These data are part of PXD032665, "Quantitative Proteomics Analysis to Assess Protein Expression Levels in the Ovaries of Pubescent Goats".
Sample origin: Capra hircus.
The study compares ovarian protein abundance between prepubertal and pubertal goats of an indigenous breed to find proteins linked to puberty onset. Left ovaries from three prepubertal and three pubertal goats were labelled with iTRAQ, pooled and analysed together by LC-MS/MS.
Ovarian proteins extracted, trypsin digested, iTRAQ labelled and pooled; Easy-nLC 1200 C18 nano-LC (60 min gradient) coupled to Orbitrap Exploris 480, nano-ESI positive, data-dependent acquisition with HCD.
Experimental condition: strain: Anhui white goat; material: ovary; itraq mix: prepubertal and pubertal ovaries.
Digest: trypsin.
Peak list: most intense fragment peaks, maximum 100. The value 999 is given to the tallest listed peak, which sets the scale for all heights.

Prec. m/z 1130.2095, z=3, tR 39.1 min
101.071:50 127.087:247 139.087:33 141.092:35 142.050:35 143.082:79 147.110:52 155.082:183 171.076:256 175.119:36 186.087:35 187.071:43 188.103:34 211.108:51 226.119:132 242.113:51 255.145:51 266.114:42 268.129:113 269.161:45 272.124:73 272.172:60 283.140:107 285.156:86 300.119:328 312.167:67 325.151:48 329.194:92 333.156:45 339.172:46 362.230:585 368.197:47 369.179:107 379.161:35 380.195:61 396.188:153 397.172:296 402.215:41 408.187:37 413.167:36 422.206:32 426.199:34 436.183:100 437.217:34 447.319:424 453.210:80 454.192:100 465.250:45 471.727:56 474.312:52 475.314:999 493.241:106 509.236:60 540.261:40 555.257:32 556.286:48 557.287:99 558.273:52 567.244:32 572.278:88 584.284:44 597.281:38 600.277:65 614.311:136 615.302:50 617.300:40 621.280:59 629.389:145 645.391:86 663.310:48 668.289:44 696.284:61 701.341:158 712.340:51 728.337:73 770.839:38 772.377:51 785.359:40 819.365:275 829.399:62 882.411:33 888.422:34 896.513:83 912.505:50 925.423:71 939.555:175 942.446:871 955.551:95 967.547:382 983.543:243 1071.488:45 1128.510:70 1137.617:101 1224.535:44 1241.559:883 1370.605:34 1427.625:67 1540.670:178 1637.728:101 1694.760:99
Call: [iTRAQ8plex]-GLPGPP[Oxidation]GAP[Oxidation]GPQGFQGPP[Oxidation]GEP[Oxidation]GEP[Oxidation]GASGPMGPR
Confidence: 50%
Close rivals: [iTRAQ8plex]-GLP[Oxidation]GPPGAP[Oxidation]GPQGFQGPP[Oxidation]GEP[Oxidation]GEP[Oxidation]GASGPMGPR (prob. 15%)
Fragment matches for the leading candidate: 101.071 imm(Q), 127.087 int. PG-CO, 143.082 int. P[Oxidation]G-CO, 155.082 int. PG, 171.076 int. P[Oxidation]G, 175.119 y1, 186.087 int. QG, 187.071 int. GE, 211.108 int. PP[Oxidation], 226.119 int. PQ, 242.113 int. P[Oxidation]GA, 255.145 y2-NH3, 268.129 int. GPP[Oxidation], 272.172 y2, 283.140 int. GPQ, 300.119 int. P[Oxidation]GE, 312.167 y3-NH3, 325.151 int. GPP[Oxidation]G, 329.194 y3, 333.156 int. QGF, 396.188 int. P[Oxidation]GPQ, 397.172 int. PP[Oxidation]GE, 413.167 int. P[Oxidation]GEP[Oxidation], 422.206 int. PGPP[Oxidation]G, 447.319 a2, 453.210 int. P[Oxidation]GPQG, 471.727 y10^2, 475.314 b2, 493.241 int. PGPP[Oxidation]GA, 509.236 int. PP[Oxidation]GAP[Oxidation]G, 540.261 y5-NH3, 557.287 y5, 567.244 int. PP[Oxidation]GEP[Oxidation]G, 597.281 y6-NH3, 600.277 int. P[Oxidation]GPQGF, 614.311 y6, 621.280 y13^2, 629.389 b4, 701.341 y7, 770.839 y16^2, 772.377 y8, 819.365 y17^2, 829.399 y9, 896.513 b7, 925.423 y10-NH3, 939.555 a8, 942.446 y10, 967.547 b8, 1071.488 y11, 1128.510 y12, 1137.617 b10, 1224.535 y13-NH3, 1241.559 y13, 1370.605 y14, 1427.625 y15, 1540.670 y16, 1637.728 y17